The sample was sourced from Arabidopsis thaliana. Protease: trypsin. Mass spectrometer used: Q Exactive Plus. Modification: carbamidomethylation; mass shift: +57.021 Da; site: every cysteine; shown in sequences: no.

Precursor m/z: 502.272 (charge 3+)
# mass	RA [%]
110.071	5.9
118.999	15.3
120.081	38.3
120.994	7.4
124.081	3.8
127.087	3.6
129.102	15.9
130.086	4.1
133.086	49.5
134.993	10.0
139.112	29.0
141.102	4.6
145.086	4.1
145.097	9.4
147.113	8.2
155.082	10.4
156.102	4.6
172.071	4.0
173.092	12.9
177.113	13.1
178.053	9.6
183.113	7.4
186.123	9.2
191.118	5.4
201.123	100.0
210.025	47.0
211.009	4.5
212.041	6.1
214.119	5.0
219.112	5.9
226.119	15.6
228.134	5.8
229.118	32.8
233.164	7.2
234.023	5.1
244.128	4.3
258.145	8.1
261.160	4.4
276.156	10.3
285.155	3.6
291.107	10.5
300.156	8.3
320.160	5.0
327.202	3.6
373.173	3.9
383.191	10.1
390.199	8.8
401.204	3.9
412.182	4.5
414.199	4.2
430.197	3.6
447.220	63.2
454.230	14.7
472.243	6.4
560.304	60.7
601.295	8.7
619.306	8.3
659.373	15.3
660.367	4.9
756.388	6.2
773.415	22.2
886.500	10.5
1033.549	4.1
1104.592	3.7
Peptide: DLATAFLNVLGNEK
ID confidence: high, 99%
Formula: C67H109N17O22
Monoisotopic mass: 1503.7933 Da
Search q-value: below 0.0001
Observed mass: 1503.794 Da
Matched peaks: 147.11 (y1+), 276.16 (y2+), 390.20 (y3+), 447.22 (y4+), 560.30 (y5+), 659.37 (y6+), 773.42 (y7+), 886.50 (y8+), 229.12 (b2+), 300.16 (b3+), 401.20 (b4+), 472.24 (b5+), 619.31 (b6+), 129.10 (y1-H2O+), 130.09 (y1-NH3+), 258.15 (y2-H2O+), 373.17 (y3-NH3+), 430.20 (y4-NH3+), 756.39 (y7-NH3+), 383.19 (b4-H2O+), 454.23 (b5-H2O+), 601.30 (b6-H2O+), 201.12 (a2+), 145.10 (int(AT-CO)), 155.08 (int(AT-H2O)), 172.07 (int(GN)), 173.09 (int(AT)), 186.12 (int(NV-CO)), 191.12 (int(AF-CO)), 214.12 (int(NV)), 219.11 (int(AF)), 226.12 (int(ATA-H2O)), 228.13 (int(LN)), 233.16 (int(FL-CO)), 244.13 (int(ATA)), 261.16 (int(FL)), 285.16 (int(LGN)), 320.16 (int(TAF)), 327.20 (int(LNV)), 414.20 (int(LGNE)), 120.08 (imm F)